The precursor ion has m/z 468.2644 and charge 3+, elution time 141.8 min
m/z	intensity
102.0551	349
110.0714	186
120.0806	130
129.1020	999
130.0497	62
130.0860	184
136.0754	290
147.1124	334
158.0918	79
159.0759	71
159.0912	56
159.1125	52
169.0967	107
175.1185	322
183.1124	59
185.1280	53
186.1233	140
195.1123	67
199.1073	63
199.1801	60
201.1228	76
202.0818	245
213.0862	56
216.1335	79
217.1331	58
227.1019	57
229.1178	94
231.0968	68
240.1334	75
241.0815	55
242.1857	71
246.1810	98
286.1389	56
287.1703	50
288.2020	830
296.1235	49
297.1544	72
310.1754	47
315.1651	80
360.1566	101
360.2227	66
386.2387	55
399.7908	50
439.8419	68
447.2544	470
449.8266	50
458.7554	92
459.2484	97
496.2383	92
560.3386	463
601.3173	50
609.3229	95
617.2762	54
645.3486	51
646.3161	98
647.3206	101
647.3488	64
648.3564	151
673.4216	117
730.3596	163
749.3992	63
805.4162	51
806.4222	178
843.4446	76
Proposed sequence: IKETEELLSNVK
Estimated probability: 0.99
PTMs: none
Formula: C61H107N15O22
Intensity explained: 41%
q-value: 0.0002
Protein: Uncharacterized protein (Bm6755, A0A4E9FV33)
Position in protein: 144-155
Species: Brugia malayi
Measured neutral mass: 1401.771 Da
Order not fixed by the main ion series: E3-E5
Marked peaks: 102.0551 [imm E]; 129.1020 [y1-H2O]; 130.0860 [y1-NH3]; 147.1124 [y1]; 242.1857 [b2]; 246.1810 [y2]; 297.1544 [LSN-H2O internal]; 315.1651 [LSN internal]; 360.2227 [y3]; 447.2544 [y4]; 560.3386 [y5]; 601.3173 [b5]; 645.3486 [y11^2+]; 673.4216 [y6]; 730.3596 [b6]; 843.4446 [b7]
Probable co-eluting peptide: KGTPFDIR (2+, m/z 467.26): 175.1185 [y1]; 186.1233 [b2]; 287.1703 [b3]; 288.2020 [y2]; 646.3161 [b6]; 647.3488 [y5]; 805.4162 [y7]

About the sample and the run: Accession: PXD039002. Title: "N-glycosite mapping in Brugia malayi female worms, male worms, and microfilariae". The origin of the sample is Brugia malayi. Sample details: material: whole worms; time: adult male; treatment: PNGase F deglycosylation in 18O water; extract: total tryptic peptides (no enrichment). Proteolysis: trypsin. The instrument in this experiment was Q Exactive.